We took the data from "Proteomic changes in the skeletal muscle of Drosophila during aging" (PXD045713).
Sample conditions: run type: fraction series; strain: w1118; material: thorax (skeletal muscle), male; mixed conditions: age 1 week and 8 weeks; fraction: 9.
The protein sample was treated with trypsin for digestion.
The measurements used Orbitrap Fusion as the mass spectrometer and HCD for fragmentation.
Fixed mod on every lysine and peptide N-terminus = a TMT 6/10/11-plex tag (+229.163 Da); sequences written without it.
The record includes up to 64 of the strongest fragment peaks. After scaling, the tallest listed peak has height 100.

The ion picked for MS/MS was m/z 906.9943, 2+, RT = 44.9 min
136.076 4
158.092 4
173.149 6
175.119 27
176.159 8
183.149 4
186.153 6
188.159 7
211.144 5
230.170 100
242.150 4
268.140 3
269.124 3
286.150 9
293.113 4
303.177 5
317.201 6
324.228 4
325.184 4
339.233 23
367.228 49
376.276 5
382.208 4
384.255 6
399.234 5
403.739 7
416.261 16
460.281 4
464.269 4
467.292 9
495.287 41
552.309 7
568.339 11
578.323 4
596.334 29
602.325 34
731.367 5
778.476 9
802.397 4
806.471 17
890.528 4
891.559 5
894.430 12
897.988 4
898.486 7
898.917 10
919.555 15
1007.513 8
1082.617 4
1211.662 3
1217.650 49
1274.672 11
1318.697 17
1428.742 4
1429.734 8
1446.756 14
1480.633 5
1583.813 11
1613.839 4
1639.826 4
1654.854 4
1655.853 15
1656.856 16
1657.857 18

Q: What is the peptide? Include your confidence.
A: HQTPIIYEGELQR
ID confidence: 99%

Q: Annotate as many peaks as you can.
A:
y1 +R: 175.119
y2 +Q: 303.177
y3 +L: 416.261
y5 +GE: 602.325
y6 +E: 731.367
y7 +Y: 894.430
y8 +I: 1007.513
y10 +PI: 1217.650
y11 +T: 1318.697
y12 +Q: 1446.756
b1 +H: 367.228
b2 +Q: 495.287
b3 +T: 596.334
b5 +PI: 806.471
b6 +I: 919.555
b6++: 460.281
b7 +Y: 1082.617
b8 +E: 1211.662
y1-NH3: 158.092
y2-NH3: 286.150
y3-NH3: 399.234
y12-H2O: 1428.742
y12-NH3: 1429.734
b3-H2O: 578.323
a1: 339.233
a2: 467.292
a3: 568.339
a5: 778.476
a6: 891.559
p-H2O++: 897.988
p-NH3++: 898.486
int. PI-CO: 183.149
int. PI: 211.144
int. LQ: 242.150
int. YE: 293.113
int. PII: 324.228
immonium Y: 136.076
cleaved tag: 230.170

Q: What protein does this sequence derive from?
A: Hulk, isoform F (hlk, E1JGY6), residues 245 to 257.